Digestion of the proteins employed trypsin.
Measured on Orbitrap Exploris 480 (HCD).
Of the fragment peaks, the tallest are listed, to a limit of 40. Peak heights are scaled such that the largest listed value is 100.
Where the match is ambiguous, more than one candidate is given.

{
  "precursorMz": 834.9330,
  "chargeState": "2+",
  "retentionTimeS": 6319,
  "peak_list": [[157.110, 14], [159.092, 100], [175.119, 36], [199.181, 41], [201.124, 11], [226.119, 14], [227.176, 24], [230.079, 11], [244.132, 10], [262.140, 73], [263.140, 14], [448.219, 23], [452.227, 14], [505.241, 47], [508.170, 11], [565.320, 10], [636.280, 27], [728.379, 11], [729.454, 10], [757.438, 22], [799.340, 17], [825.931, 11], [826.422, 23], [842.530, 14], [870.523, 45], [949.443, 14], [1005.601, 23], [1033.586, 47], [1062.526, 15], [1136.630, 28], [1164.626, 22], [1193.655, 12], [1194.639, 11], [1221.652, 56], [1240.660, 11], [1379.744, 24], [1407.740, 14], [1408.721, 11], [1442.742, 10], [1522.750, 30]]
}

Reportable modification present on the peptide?
No, none to report.

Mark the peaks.
159.092 = Imm-W, 199.181 = internal IL-CO, 201.124 = internal SI, 227.176 = internal IL, 244.132 = y2-H2O, 262.140 = y2, 448.219 = y3, 505.241 = y4, 636.280 = y5, 757.438 = b7, 799.340 = y6, 825.931 = parent-H2O++, 826.422 = parent-NH3++, 842.530 = a8, 870.523 = b8, 1033.586 = b9, 1136.630 = a10, 1164.626 = b10, 1193.655 = a11, 1221.652 = b11, 1407.740 = b12, 1522.750 = b13

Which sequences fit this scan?
RPFGVSILYMGWDK
Confidence: 99%
Lower-ranked matches: none close

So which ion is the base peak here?
m/z 159.092 = Imm-W; the immonium ion of tryptophan.

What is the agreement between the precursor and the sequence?
We calculate m/z 834.9320, so the error is +1.2 ppm.